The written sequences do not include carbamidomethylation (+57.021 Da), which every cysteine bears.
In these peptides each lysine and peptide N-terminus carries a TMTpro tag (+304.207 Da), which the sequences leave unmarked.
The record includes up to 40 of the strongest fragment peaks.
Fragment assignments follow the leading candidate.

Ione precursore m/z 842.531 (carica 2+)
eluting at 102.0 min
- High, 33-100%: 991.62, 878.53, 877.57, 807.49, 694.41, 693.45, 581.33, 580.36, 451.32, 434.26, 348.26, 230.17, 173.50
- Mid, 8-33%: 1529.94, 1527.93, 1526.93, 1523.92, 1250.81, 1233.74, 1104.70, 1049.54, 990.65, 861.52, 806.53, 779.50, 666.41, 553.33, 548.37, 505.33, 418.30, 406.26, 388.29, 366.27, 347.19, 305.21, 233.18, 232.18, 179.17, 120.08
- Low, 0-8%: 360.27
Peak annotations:
451.32	y1
580.36	y2
693.45	y3
806.53	y4
877.57	y5
990.65	y6
1250.81	y8
434.26	b1
581.33	b2
694.41	b3
807.49	b4
878.53	b5
991.62	b6
1104.70	b7
1233.74	b8
406.26	a1
553.33	a2
666.41	a3
779.50	a4
120.08	Imm-F
305.21	whole tag
Top hit: EFLIALLEK (0.99)
PTMs: only the fixed ones
Molecular formula: C68[13C]14H136N12[15N]4O20
Matched intensity: 71%
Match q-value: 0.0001
Protein: DnaJ heat shock protein family (Hsp40) member C13 (Dnajc13, A0A8I6AFJ7)
Species: Rattus norvegicus
Measured neutral mass: 1683.047 Da
Order taken from the database: none

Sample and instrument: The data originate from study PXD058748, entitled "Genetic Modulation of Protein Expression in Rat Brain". Organism of origin: Rattus norvegicus. Recorded for this sample: material: whole brain. The proteins were cleaved with trypsin. Instrument: Orbitrap Fusion (fragmentation by HCD).